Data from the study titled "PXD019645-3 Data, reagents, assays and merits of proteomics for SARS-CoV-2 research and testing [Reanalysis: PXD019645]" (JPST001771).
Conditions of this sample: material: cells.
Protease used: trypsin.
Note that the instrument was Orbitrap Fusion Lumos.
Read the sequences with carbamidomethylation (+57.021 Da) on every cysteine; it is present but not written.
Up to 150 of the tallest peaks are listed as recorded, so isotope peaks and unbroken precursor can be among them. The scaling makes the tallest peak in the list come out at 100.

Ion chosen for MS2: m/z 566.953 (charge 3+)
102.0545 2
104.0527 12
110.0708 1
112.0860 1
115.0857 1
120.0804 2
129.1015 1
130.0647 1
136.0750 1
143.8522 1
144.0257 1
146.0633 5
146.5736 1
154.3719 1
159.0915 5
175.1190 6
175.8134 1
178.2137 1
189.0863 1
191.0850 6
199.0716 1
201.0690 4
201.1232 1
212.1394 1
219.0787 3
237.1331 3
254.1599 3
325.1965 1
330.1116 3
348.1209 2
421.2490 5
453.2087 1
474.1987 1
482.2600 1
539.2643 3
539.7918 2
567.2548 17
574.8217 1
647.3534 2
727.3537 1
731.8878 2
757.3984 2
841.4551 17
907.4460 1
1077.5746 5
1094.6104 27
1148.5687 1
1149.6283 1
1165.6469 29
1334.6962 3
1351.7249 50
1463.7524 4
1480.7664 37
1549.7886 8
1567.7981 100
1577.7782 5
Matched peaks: 1567.80 is y13, 1351.72 is y11, 1480.77 is y12, 1165.65 is y10, 1094.61 is y9, 841.46 is y7, 104.05 is imm M, 1549.79 is y13-H2O, 191.09 is a2, 175.12 is y1, 1077.57 is y9-NH3, 159.09 is imm W, 201.07 is b2-H2O, 1463.75 is y12-NH3, 254.16 is PR internal, 219.08 is b2, 330.11 is b3-H2O, 1334.70 is y11-NH3, 647.35 is y5, 348.12 is b3, 120.08 is imm F, 731.89 is y12-H2O^2, 102.05 is imm E, 474.20 is SEWA internal, 325.20 is APR internal, 112.09 is imm R-NH3
Putative IDs:
#1 MSEWAPRPPPEFVR 99%
Theoretical neutral mass: 1697.8348 Da
Intensity explained: 84%
Residues whose order the peaks leave open: P6-R7, P10-V13